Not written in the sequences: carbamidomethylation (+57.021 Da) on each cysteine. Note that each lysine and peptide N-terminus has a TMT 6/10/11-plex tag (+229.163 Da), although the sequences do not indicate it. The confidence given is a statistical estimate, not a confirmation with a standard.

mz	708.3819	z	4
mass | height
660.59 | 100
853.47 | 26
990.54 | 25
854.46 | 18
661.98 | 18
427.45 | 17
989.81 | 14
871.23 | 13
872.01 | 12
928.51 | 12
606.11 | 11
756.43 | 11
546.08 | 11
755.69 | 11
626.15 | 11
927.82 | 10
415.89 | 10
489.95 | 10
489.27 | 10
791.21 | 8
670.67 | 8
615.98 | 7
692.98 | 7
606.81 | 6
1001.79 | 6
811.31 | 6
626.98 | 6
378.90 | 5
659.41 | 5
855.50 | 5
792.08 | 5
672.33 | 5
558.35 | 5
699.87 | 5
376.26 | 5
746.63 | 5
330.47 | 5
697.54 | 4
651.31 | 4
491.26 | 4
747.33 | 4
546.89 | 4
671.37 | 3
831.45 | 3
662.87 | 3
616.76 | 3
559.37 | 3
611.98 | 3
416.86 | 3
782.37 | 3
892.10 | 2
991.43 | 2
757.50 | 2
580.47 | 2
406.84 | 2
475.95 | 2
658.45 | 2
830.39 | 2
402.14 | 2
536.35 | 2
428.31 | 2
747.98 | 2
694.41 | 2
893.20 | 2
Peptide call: GGMMSHFLCAVAEKPPPGEK [almost certain]
Modifications: only the fixed ones; Theoretical neutral mass: 2829.4948 Da; Mass error: +1.3 ppm; Backbone bonds with an ion: 9 of 19; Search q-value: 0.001; From protein: DNA ligase 4 (LIG4, P49917); Protein positions: 477-496; Organism: Homo sapiens; Observed mass: 2829.498 Da
Marked peaks:
- 376.26: y1
- 415.89: b6++
- 427.45: y6++
- 489.27: b7++
- 546.08: b8++
- 606.11: b4 or y7++
- 626.15: b9++
- 659.41: y4
- 755.69: y10++
- 756.43: y5
- 757.50: y5 iso1
- 791.21: y11++
- 830.39: b6
- 853.47: y6
- 854.46: y6 iso1
- 871.23: y12++
- 927.82: y13++
- 989.81: b14++

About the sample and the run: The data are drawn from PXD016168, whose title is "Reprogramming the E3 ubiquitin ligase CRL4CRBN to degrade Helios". Organism of origin: Homo sapiens. Sample details: run type: fraction series; strain: Jurkat; material: cells; health: T-cell acute lymphoblastic leukemia cell line; time: 4 hours; tmt channels: vehicle (DMSO) x3, ALV1 1 µM, ALV2 1 µM; fraction: 5. Proteins were subjected to digestion with trypsin. Note that the data were acquired on Orbitrap Fusion Lumos with CID fragmentation. Expect fragment mass errors of up to 0.5 m/z.